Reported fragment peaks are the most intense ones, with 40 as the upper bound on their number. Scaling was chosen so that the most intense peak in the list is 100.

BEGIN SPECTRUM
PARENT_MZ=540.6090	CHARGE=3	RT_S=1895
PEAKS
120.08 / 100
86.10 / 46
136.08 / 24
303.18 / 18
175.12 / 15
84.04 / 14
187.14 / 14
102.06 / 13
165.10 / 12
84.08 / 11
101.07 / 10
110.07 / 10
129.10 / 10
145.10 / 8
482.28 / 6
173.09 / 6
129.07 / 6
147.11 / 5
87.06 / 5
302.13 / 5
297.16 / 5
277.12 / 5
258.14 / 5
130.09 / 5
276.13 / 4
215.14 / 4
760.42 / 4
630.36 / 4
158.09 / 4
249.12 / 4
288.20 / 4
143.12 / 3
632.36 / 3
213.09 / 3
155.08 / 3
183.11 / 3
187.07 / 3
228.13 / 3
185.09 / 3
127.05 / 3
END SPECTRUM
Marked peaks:
147.11	y1+ +K
632.36	y6+
760.42	y8+ +GA
173.09	b2+ +TA
302.13	b3+ +E
129.10	y1-H2O+
130.09	y1-NH3+
155.08	b2-H2O+
145.10	a2+
228.13	internal VAG
84.04	imm(E-H2O)
84.08	imm(K-NH3)
86.10	imm(L/I)
102.06	imm(E)
Best hit: TAETTGEVAGAATEALK
Certainty: 90%
Modifications: none
Molecular formula: C67H114N18O28
Precursor mass error: +0.1 ppm
Intensity explained: 33%
Backbone bonds with an ion: 5 of 16
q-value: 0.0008
Observed mass: 1618.805 Da

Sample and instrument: Protein cleavage by trypsin. Fragmentation mode: HCD.